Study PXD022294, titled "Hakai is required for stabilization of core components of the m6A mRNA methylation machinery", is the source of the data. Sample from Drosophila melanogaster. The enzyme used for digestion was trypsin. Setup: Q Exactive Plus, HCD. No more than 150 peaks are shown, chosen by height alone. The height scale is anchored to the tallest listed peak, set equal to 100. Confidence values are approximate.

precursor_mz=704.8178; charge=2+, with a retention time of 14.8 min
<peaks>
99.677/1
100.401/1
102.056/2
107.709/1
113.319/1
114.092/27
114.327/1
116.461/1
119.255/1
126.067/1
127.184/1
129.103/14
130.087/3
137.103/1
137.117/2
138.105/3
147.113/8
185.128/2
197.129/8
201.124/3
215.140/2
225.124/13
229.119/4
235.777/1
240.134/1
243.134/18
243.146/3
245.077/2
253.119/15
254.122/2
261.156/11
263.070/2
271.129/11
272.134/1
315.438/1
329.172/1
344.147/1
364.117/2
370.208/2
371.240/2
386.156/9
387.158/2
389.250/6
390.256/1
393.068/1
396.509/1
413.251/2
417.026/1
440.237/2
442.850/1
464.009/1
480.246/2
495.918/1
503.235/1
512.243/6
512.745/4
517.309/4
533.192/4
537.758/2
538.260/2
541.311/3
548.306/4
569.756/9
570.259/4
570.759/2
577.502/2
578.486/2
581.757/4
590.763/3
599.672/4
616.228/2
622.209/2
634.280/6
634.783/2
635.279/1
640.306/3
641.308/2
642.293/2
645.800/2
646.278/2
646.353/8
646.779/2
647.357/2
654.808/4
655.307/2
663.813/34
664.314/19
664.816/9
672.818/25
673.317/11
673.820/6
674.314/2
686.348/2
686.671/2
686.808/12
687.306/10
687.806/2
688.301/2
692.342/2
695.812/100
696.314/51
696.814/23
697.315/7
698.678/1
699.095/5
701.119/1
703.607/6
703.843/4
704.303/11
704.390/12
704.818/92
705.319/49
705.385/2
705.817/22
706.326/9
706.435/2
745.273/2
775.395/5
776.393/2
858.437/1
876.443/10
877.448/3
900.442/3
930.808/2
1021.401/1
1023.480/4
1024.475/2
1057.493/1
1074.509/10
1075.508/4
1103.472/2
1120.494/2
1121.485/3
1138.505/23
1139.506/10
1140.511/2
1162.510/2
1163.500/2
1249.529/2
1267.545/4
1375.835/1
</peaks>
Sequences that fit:
1. (ac)-VEDM(ox)TEEQKNK - moderate
Neutral mass: 1407.621 Da
Peaks accounted for: 102.06 Imm-E, 114.09 a1, 129.10 y1-H2O, 130.09 y1-NH3, 147.11 y1, 243.13 a2, 243.15 y2-H2O, 245.08 int. ED, 253.12 b2-H2O, 254.12 b2-H2O iso1, 261.16 y2, 263.07 int. DM(ox), 271.13 b2, 272.13 b2 iso1, 364.12 int. DM(ox)T, 371.24 y3-H2O, 386.16 b3, 387.16 b3 iso1, 389.25 y3, 390.26 y3 iso1, 480.25 y8-CH4SO^2, 503.24 y8-H2O^2, 512.24 y8^2, 512.75 y8^2 iso1, 517.31 y4, 533.19 b4, 537.76 y9-CH4SO^2, 538.26 y9-CH4SO^2 iso1, 569.76 y9^2, 570.26 y9^2 iso1, 570.76 y9^2 iso2, 616.23 b5-H2O, 634.28 y10^2, 634.78 y10^2 iso1, 635.28 y10^2 iso2, 646.35 y5, 647.36 y5 iso1, 672.82 prec-CH4SO^2, 673.32 prec-CH4SO^2 iso1, 673.82 prec-CH4SO^2 iso2, 695.81 prec-H2O^2, 696.31 prec-H2O^2 iso1, 696.81 prec-H2O^2 iso2, 697.32 prec-H2O^2 iso3, 704.82 prec^2, 705.32 prec^2 iso1, 705.82 prec^2 iso2, 745.27 b6-H2O, 775.40 y6, 776.39 y6 iso1, 858.44 y7-H2O, 876.44 y7, 877.45 y7 iso1, 1023.48 y8, 1024.48 y8 iso1, 1074.51 y9-CH4SO, 1075.51 y9-CH4SO iso1, 1120.49 y9-H2O, 1121.49 y9-NH3, 1138.51 y9, 1139.51 y9 iso1, 1140.51 y9 iso2, 1249.53 y10-H2O, 1267.55 y10